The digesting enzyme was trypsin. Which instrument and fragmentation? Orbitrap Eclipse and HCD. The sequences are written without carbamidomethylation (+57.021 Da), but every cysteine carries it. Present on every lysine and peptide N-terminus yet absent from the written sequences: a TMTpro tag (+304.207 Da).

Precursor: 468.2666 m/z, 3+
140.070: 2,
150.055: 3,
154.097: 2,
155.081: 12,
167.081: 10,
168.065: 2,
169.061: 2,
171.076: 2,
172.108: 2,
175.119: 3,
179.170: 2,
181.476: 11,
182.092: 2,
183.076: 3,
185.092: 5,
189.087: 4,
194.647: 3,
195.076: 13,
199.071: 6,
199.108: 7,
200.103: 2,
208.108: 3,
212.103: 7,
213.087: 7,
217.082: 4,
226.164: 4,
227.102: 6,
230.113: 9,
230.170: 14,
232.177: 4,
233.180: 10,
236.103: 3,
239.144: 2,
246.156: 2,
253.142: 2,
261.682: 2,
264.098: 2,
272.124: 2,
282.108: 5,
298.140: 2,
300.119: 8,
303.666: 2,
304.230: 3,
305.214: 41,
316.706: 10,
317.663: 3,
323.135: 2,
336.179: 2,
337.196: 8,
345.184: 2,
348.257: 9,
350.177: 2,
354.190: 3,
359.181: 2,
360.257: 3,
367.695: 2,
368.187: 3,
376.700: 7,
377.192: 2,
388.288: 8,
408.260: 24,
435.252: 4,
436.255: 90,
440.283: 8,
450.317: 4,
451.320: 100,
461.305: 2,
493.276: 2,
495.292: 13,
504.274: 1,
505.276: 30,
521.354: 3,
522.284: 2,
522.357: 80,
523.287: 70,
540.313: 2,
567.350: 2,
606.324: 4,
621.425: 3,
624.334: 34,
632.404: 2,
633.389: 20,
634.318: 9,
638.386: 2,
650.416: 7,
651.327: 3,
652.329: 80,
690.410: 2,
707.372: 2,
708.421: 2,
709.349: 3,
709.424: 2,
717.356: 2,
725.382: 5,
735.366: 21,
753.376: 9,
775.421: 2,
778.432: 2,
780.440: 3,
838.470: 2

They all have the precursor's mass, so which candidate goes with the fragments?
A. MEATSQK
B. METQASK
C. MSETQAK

Answer: C
The b and y ions that match come to 3 for A, 3 for B and 9 for C.

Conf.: 95%
Ion assignments:
mz,ion
451.320,y1
226.164,y1++
522.357,y2
261.682,y2++
650.416,y3
436.255,b1
523.287,b2
652.329,b3
753.376,b4
632.404,y3-H2O
633.389,y3-NH3
505.276,b2-H2O
634.318,b3-H2O
735.366,b4-H2O
408.260,a1
495.292,a2
624.334,a3
725.382,a4
172.108,int. QA-CO
189.087,int. SE-CO
199.071,int. SE-H2O
200.103,int. QA
212.103,int. TQ-H2O
217.082,int. SE
230.113,int. TQ
305.214,cleaved tag